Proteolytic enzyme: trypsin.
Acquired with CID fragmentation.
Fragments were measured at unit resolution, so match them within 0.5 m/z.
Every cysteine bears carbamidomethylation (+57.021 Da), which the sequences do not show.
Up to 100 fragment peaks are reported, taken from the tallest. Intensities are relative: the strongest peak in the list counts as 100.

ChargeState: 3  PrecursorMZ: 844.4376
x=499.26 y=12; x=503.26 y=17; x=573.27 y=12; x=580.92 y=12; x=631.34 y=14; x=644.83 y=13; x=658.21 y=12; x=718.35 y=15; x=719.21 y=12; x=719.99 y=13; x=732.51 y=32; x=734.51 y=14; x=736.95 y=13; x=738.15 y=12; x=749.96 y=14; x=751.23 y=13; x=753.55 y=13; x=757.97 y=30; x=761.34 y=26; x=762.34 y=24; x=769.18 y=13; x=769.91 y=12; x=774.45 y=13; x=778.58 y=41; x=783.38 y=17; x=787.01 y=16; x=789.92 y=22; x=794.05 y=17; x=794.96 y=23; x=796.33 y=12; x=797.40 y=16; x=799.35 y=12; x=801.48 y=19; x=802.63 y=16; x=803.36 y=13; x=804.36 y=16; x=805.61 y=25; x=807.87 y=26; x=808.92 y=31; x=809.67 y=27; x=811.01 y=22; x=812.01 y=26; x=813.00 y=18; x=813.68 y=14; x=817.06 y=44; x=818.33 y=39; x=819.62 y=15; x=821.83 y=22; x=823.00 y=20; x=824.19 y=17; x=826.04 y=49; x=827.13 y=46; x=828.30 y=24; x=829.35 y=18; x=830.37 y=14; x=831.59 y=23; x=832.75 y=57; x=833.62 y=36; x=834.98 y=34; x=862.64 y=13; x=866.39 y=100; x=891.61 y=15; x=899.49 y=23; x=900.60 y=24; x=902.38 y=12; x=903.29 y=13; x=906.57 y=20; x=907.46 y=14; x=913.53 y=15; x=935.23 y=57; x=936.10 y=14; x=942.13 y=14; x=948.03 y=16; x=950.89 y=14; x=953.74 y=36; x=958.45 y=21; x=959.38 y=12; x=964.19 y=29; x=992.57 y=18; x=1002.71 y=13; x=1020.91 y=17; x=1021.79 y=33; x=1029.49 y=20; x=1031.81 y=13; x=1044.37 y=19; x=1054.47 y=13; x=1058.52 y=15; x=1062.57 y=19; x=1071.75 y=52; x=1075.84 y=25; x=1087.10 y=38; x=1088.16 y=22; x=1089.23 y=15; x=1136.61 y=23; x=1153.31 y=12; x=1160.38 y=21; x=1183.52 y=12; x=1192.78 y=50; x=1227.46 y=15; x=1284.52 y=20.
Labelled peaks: 503.26 (y4) | 631.34 (y5 +Q) | 732.51 (y6 +T) | 958.45 (y8 +II) | 1058.52 (y21++) | 580.92 (b12++) | 900.60 (b19++) | 1071.75 (b22++ +TQI) | 778.58 (b17-H2O++) | 834.98 (b18-H2O++) | 1029.49 (y9 or b11-H2O) | 959.38 (y8 13C)
ID: CAAIADSGTSLLSGPTAIITQINEK
Assignment confidence: good
PTMs: only the fixed ones
Theoretical neutral mass: 2530.2949 Da
Error: -1.5 ppm
Intensity explained: 13%
Bond coverage: 7 of 24
Order not shown by the fragments: C1-I4, A5-L12, S13-A17, N23-K25